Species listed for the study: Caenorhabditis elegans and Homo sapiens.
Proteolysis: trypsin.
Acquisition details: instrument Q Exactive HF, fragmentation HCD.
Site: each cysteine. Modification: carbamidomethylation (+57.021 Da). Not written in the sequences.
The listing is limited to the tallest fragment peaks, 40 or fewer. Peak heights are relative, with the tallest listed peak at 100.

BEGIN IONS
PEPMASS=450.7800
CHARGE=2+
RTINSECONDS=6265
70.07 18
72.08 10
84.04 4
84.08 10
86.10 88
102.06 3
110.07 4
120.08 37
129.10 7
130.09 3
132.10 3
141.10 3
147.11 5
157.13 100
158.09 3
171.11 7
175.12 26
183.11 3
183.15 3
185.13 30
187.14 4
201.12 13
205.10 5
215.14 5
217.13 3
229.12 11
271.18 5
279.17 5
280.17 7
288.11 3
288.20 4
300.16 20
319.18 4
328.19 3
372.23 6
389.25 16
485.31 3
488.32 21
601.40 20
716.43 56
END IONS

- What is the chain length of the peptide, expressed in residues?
  8 residues long.

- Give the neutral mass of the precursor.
  Mass (neutral) 899.545 Da, computed as (m/z − 1.00728) × 2.

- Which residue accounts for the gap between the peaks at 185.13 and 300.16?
  The two peaks differ by 115.03; this matches aspartate (D), residue mass 115.03.

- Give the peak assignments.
  175.12 y1+ +R, 288.20 y2+ +L, 389.25 y3+ +T, 488.32 y4+ +V, 601.40 y5+ +L, 716.43 y6+ +D, 185.13 b2+ +AL, 300.16 b3+ +D, 158.09 y1-NH3+, 271.18 y2-NH3+, 372.23 y3-NH3+, 157.13 a2+, 183.11 int. VT-H2O, 187.14 int. TL-CO, 201.12 int. VT, 215.14 int. TL, 229.12 int. LD, 328.19 int. DLV, 72.08 V immonium, 86.10 L/I immonium

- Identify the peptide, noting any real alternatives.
  ALDLVTLR
Match confidence: 99%
Competing matches: n/a

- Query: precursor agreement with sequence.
  Referenced to the computed m/z of 450.7793, the error is +1.6 ppm.

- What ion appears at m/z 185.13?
  m/z 185.13 is due to b2+, that is, the first 2 residues (AL), charge 1+.

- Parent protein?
  Septin-type G domain-containing protein (unc-61, Q8I4C9, Caenorhabditis elegans), residues 290 to 297.

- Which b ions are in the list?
  b2 and b3.